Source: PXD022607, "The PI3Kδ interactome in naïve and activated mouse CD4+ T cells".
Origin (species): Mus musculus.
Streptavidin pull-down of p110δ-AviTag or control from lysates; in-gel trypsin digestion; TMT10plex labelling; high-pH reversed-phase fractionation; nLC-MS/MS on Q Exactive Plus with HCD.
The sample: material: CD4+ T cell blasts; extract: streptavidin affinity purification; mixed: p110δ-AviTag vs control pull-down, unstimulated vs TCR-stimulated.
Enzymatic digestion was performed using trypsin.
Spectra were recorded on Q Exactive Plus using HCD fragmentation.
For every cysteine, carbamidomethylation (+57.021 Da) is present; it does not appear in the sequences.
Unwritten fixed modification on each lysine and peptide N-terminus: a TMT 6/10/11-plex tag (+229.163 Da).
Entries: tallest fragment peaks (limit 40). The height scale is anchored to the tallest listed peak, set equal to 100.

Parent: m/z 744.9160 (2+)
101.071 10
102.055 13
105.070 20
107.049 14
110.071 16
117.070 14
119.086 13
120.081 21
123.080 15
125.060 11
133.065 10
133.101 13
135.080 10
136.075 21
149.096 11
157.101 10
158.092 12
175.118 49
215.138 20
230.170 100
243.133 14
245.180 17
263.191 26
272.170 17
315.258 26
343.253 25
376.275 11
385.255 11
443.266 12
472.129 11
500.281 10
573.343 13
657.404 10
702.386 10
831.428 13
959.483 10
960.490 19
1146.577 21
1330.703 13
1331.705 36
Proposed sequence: ITEEEQLQLR as its M+1 isotope
Certainty: 0.85
PTMs: only the fixed ones
Formula: C61[13C]4H111N16[15N]O22
Share of listed intensity explained: 42%
Cleavages seen: 6 of 9
Neutral mass: 1487.817 Da (M+1 peak)
Order not fixed by the main ion series: T2-E3, L7-L9
Assigned peaks: 175.118 y1; 657.404 y5; 343.253 b1; 573.343 b3; 702.386 b4; 831.428 b5; 959.483 b6; 158.092 y1-NH3; 315.258 a1; 101.071 imm Q; 102.055 imm E; 230.170 tag ion; 960.490 b6 M+1